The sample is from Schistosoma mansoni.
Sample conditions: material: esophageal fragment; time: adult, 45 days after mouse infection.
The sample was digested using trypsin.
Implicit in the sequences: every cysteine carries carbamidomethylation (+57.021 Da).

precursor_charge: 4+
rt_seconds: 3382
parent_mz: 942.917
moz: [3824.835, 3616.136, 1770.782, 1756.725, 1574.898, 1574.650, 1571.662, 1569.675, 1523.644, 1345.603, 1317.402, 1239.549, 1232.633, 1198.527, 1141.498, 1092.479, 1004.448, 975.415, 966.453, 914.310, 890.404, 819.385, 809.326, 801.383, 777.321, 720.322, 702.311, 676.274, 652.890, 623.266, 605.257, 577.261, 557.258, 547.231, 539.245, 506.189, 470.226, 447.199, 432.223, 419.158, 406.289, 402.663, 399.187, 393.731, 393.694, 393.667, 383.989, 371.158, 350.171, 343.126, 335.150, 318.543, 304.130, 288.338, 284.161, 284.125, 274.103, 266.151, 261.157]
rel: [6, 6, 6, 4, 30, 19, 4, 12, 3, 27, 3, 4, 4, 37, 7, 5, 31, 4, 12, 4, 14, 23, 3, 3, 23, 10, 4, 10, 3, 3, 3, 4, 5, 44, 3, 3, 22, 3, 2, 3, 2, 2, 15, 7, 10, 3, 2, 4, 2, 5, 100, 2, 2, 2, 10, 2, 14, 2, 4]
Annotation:
m/z 335.150: y2
m/z 547.231: y4
m/z 676.274: y5
m/z 777.321: y6
m/z 890.404: y7
m/z 1004.448: y8
m/z 1141.498: y9
m/z 1198.527: y10
m/z 1345.603: y11
m/z 1569.675: y13
m/z 274.103: b3
m/z 371.158: b4
m/z 470.226: b5
m/z 557.258: b6
m/z 1092.479: b11
m/z 1239.549: b12
m/z 539.245: b6-H2O
m/z 975.415: b10-H2O
m/z 266.151: PVS-H2O internal
m/z 284.125: GEP internal
m/z 284.161: PVS internal
m/z 350.171: SYV internal
m/z 399.187: PVSD internal
m/z 432.223: FLNG internal
Candidates:
  SGEPVSDASYVFLNGQSTMNDSHFGHNLTEPDCR | 0.90
Modifications: only the fixed ones; Molecular formula: C158H234N46O58S2; Theoretical neutral mass: 3767.6217 Da; Matched intensity: 66%; Cleavages seen: 16 of 33; Organism: Schistosoma mansoni; Neutral mass: 3767.639 Da; Residues the ladder does not order: S1-E3, D7-V11, L13-D21, S22-H23, P31-D32, C33-R34